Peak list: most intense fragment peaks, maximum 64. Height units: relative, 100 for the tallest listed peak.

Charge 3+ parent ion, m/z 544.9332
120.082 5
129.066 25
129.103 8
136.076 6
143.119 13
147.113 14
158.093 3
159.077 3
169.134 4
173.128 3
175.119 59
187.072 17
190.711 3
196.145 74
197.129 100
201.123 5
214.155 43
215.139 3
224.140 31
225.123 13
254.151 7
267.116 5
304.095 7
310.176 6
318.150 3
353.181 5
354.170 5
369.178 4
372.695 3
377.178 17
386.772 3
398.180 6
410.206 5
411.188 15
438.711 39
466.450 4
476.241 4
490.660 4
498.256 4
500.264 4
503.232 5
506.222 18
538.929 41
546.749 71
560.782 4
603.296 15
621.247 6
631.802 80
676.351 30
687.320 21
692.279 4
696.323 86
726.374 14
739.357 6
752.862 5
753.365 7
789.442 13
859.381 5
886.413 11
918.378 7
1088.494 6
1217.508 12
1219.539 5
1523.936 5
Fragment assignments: y1 = 175.119, y3 = 377.178, y4 = 506.222, y5 = 621.247, y7(2+) = 438.711, y8(2+) = 503.232, y9(2+) = 546.749, y10(2+) = 603.296, y11(2+) = 631.802, y12(2+) = 696.323, y13(2+) = 752.862, y1-NH3 = 158.093, y12-H2O(2+) = 687.320, b2-H2O = 224.140, b2-NH3 = 225.123, b3-H2O = 353.181, b4-H2O = 410.206, b4-NH3 = 411.188, b7-H2O = 739.357, b9-NH3(2+) = 498.256, a2 = 214.155, p-H2O(3+) = 538.929, internal EG-CO = 159.077, internal IS-CO = 173.128, internal EG = 187.072, internal IS = 201.123, y13(2+)+i = 753.365
ID: QIEGISEVRDESDR, probability 0.99
PTMs: none
Calculated mass: 1631.7751 Da
Precursor mass error: +1.6 ppm
Matched intensity: 59%
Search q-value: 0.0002
Protein: DNA gyrase subunit A (gyrA, P48370)
Location: 287-300
Organism: Helicobacter pylori
Measured neutral mass: 1631.778 Da
Order not shown by the fragments: V8-R9, S12-D13

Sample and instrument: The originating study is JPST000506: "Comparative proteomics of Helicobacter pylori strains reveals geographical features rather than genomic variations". Recorded for this sample: organism: Helicobacter pylori. The proteins underwent trypsin digestion.